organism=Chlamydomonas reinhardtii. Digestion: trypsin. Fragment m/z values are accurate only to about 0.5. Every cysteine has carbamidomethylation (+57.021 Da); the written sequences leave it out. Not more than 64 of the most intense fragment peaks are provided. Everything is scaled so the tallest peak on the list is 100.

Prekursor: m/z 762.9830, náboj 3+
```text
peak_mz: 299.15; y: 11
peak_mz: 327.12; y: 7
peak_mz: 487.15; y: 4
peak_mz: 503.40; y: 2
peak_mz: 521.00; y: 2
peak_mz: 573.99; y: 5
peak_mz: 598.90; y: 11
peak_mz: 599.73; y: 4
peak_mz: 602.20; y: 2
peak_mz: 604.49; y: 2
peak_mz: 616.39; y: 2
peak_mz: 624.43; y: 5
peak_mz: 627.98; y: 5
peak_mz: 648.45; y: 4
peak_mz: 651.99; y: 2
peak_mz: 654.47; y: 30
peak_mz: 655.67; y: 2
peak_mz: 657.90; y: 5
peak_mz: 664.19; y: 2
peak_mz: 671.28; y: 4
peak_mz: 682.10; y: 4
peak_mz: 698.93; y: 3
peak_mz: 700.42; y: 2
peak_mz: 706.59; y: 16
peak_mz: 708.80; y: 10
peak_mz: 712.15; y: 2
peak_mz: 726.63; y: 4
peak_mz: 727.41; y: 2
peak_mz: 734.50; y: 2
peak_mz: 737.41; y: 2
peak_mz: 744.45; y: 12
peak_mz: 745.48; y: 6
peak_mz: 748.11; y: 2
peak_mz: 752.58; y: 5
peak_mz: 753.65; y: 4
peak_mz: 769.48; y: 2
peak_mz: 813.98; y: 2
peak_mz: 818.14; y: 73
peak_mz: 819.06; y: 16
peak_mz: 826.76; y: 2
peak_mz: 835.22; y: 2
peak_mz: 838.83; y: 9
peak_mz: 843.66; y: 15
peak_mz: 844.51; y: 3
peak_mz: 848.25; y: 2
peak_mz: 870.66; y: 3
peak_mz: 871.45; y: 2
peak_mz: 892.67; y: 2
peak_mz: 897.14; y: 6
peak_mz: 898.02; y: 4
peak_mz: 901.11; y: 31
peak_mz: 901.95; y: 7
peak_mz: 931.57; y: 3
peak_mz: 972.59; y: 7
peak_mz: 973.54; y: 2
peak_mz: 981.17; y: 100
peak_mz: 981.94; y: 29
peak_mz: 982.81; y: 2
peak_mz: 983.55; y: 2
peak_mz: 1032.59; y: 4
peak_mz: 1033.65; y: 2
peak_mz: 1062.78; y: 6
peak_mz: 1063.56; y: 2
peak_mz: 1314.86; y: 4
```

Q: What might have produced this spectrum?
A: YYCDYCDTYLTHESAAVR - 99%

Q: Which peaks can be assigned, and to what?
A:
299.15 a2
327.12 b2
487.15 b3
503.40 y5
573.99 y10++
602.20 b4
624.43 y11++
654.47 y16+++
682.10 y12++
708.80 y17+++
769.48 y7
843.66 y14++
901.11 y15++
981.17 y16++
983.55 y9

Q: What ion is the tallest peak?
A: The peak at m/z 981.17 belongs to y16++, i.e. the last 16 residues (CDYCDTYLTHESAAVR), charge 2+.

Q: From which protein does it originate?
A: U1 small nuclear ribonucleoprotein C (CHLRE_09g401300v5, A0A2K3DCT7), residues 4 to 21.